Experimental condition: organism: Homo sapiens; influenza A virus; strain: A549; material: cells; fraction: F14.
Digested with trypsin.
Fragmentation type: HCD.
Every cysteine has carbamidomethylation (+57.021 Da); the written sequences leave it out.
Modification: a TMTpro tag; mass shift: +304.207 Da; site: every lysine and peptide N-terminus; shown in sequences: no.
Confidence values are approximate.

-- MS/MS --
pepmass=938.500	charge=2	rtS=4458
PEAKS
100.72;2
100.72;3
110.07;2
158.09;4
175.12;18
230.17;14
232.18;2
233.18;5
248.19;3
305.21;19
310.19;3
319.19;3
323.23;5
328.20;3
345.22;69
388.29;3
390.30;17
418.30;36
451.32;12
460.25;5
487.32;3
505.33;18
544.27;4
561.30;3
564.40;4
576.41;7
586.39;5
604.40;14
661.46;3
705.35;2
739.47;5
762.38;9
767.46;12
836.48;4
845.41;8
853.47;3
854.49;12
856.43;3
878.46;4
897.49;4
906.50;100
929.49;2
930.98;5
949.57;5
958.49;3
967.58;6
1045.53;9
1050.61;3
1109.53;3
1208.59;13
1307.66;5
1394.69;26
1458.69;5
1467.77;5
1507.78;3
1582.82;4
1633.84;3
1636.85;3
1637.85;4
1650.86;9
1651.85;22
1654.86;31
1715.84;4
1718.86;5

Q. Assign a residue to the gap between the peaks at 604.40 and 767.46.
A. They sit 163.06 apart, and that matches tyrosine (Y) (residue mass 163.06).

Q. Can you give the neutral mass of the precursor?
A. 1874.985 Da, obtained as 2 × (m/z − 1.00728).

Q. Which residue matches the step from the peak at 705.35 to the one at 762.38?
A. A difference of 57.03 is observed; it matches glycine (G), residue mass 57.02.

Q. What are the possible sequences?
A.
#1 ISVYSIM[Oxidation]GGSTDGLR: very high, 99%

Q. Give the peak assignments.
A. 175.12 y1 +R, 345.22 y3 +GL, 460.25 y4 +D, 561.30 y5 +T, 705.35 y7 +GS, 762.38 y8 +G, 1109.53 y11 +SIM[Oxidation], 1458.69 y14 +SVY, 418.30 b1 +I, 505.33 b2 +S, 604.40 b3 +V, 767.46 b4 +Y, 854.49 b5 +S, 967.58 b6 +I, 158.09 y1-NH3, 328.20 y3-NH3, 544.27 y5-NH3, 845.41 y9-CH4SO, 958.49 y10-CH4SO, 1045.53 y11-CH4SO, 1208.59 y12-CH4SO, 1307.66 y13-CH4SO, 1394.69 y14-CH4SO, 487.32 b2-H2O, 586.39 b3-H2O, 836.48 b5-H2O, 949.57 b6-H2O, 1050.61 b7-CH4SO, 1467.77 b12-CH4SO, 390.30 a1, 576.41 a3, 739.47 a4, 906.50 parent-CH4SO 2+, 929.49 parent-H2O 2+, 305.21 tag ion

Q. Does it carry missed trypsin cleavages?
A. It has none.

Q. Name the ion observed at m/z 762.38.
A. The signal at m/z 762.38 is annotated y8: the last 8 residues (GGSTDGLR), charge 1+.